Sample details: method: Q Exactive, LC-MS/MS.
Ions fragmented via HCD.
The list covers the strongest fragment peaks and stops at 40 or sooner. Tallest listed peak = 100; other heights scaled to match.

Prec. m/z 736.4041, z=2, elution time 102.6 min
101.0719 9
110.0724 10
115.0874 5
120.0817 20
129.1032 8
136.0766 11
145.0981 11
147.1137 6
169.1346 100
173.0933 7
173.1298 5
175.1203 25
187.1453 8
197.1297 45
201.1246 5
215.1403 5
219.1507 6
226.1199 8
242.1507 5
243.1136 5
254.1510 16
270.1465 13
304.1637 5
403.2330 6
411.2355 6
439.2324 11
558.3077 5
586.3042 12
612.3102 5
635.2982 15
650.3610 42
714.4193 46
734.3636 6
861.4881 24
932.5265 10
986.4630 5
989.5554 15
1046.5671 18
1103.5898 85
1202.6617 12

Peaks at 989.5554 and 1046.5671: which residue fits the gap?
The match is glycine (G): gap 57.0117, residue mass 57.0215.

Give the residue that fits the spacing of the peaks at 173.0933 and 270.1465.
Peak-to-peak difference 97.0532; matches proline (P), residue mass 97.0528.

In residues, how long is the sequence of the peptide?
15 residues.

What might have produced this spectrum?
TAPVGGGAFPTIVER (0.99)

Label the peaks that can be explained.
175.1203 is y1, 304.1637 is y2, 403.2330 is y3, 714.4193 is y6, 861.4881 is y7, 932.5265 is y8, 989.5554 is y9, 1046.5671 is y10, 1103.5898 is y11, 1202.6617 is y12, 650.3610 is y13(2+), 173.0933 is b2, 270.1465 is b3, 145.0981 is a2, 242.1507 is a3, 169.1346 is int(PV-CO), 187.1453 is int(TI-CO), 197.1297 is int(PV), 215.1403 is int(TI), 254.1510 is int(PVG), 439.2324 is int(PVGGGA), 120.0817 is immonium F

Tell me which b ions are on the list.
b2 and b3.